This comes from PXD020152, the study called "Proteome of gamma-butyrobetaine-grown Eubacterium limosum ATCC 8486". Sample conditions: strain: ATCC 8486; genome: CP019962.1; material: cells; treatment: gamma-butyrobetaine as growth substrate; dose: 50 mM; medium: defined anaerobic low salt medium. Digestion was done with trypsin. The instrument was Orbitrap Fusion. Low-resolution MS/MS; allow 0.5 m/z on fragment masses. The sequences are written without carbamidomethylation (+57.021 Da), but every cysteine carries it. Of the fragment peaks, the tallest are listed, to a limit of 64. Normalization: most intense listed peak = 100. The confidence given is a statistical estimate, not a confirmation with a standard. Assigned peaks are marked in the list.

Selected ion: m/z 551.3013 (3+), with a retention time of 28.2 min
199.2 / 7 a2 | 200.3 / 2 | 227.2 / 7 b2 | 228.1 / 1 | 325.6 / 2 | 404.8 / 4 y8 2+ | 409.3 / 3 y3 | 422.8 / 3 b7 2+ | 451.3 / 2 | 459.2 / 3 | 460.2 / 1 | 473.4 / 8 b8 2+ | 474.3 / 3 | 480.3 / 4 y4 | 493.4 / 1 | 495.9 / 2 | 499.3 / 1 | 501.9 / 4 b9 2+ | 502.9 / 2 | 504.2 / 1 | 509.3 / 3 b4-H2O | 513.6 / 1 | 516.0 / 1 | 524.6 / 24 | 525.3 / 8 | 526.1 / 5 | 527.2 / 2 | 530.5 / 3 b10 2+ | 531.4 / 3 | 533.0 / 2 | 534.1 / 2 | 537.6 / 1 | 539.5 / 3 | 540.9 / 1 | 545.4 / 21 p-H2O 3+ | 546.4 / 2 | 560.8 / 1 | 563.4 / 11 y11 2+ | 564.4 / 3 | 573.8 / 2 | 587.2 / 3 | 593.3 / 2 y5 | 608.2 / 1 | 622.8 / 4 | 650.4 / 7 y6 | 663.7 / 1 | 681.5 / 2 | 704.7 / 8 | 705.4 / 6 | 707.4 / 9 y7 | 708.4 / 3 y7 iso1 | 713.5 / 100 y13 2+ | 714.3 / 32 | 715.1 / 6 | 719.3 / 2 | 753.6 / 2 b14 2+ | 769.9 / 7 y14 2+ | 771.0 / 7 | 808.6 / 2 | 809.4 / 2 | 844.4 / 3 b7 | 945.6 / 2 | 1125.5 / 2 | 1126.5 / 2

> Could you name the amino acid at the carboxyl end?
K = lysine.

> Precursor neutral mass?
1650.882 Da, obtained as 3 × (m/z − 1.00728).

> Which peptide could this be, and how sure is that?
  LLYHPGYTGGIAYVK, probability 99%